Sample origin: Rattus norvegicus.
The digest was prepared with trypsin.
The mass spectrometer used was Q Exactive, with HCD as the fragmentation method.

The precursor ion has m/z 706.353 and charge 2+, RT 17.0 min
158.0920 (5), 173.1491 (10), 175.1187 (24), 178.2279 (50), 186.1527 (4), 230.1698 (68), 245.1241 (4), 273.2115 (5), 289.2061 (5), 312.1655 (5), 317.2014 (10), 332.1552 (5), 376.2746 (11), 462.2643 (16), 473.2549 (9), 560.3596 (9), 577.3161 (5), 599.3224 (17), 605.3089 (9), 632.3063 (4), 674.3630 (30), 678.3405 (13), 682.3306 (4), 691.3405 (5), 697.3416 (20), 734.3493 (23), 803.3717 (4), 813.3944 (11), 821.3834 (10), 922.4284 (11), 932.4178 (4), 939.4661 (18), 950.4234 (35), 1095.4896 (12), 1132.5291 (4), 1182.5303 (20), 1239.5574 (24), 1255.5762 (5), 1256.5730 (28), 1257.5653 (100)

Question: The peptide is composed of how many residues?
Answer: The peptide has 12 residues.

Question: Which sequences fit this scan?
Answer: (+229.16)-SGSGSESELSSR 90%

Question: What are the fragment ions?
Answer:
* 158.0920 = y1-NH3+
* 175.1187 = y1+
* 230.1698 = intact tag
* 245.1241 = y2-NH3+
* 289.2061 = a1+
* 317.2014 = b1+
* 332.1552 = y3-NH3+
* 462.2643 = y4+
* 577.3161 = a5+
* 605.3089 = b5+
* 678.3405 = y6+
* 697.3416 = precursor-H2O++
* 734.3493 = b6+
* 803.3717 = b7-H2O+
* 821.3834 = b7+
* 922.4284 = a8+
* 932.4178 = b8-H2O+
* 950.4234 = b8+
* 1095.4896 = y11+
* 1132.5291 = b10-H2O+

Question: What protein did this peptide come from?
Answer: Dishevelled segment polarity protein 2 (Dvl2, D3ZB71), residues 616 to 627.